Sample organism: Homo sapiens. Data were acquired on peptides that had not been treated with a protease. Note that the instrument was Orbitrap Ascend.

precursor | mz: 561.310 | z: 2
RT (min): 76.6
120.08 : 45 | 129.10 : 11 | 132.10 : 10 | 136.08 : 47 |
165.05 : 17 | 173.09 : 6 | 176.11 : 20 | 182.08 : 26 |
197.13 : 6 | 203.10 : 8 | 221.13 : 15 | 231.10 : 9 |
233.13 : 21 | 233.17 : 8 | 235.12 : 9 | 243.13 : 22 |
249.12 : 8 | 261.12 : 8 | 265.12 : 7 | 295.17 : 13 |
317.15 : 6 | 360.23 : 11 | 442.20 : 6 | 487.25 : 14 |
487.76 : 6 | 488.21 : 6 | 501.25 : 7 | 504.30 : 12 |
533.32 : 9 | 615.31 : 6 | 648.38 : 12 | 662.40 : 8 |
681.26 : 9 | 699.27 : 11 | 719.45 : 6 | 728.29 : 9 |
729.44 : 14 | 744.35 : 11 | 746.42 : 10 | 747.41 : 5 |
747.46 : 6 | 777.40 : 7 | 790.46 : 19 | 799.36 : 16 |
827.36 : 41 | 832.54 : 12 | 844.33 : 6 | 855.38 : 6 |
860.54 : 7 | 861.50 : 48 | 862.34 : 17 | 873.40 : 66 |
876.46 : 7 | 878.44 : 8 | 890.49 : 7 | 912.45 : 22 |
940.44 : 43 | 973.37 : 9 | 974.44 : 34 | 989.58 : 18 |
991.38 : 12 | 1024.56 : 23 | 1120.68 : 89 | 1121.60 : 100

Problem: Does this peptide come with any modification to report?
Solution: No reportable modification.

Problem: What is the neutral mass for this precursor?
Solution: The neutral mass is 1120.605 Da, from (m/z − 1.00728) × 2.

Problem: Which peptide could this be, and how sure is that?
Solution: PYAQQLRVF
Reliability: almost certain, 98%

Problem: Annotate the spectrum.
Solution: y7 = 861.50 | imm(Y) = 136.08 | imm(F) = 120.08 | y8 = 1024.56 | a2 = 233.13 | y6 = 790.46 | b2 = 261.12 | y5 = 662.40

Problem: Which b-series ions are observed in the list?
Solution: b2.

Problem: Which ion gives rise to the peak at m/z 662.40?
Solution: The peak at m/z 662.40 is assigned to y5, which represents the last 5 residues (QLRVF), charge 1+.

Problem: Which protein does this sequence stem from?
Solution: ATP-dependent RNA helicase DHX33 (DHX33, Q9H6R0), residues 332 to 340.